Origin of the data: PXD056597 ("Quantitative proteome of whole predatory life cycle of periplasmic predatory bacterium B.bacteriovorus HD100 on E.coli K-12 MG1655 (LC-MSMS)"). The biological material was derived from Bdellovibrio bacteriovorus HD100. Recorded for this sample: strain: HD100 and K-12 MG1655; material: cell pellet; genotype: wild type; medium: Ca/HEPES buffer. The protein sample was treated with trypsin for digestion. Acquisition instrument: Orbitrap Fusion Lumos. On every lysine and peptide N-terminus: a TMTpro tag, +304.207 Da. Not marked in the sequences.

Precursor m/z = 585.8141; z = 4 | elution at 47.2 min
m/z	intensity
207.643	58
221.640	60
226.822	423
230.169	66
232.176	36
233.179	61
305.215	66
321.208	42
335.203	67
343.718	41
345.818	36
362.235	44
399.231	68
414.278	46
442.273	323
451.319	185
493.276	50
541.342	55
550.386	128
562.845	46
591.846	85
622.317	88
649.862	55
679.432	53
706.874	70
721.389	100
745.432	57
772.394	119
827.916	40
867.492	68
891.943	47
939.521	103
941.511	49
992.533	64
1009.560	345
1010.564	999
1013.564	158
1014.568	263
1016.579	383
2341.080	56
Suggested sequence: HVQQMDDFNKNTVR
ID confidence: probable
PTMs: only the fixed ones
Chemical formula: C88[13C]14H164N26[15N]4O30S
Calculated monoisotopic mass: 2339.2301 Da
Precursor error: -1.2 ppm
Backbone bonds with an ion: 6 of 13
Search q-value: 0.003
Source protein: Uncharacterized protein (Bd1448, Q6MN17)
Protein positions: 131-144
Measured neutral mass: 2339.227 Da
Order taken from the database: F8-R14
Fragment ions: 591.846 (y7 2+), 706.874 (y9 2+ +DD), 772.394 (y10 2+ +M), 442.273 (b1 +H), 221.640 (b1 2+), 541.342 (b2 +V), 335.203 (b3 2+ +Q), 399.231 (b4 2+ +Q), 827.916 (y11-NH3 2+), 891.943 (y12-NH3 2+), 414.278 (a1), 305.215 (tag ion)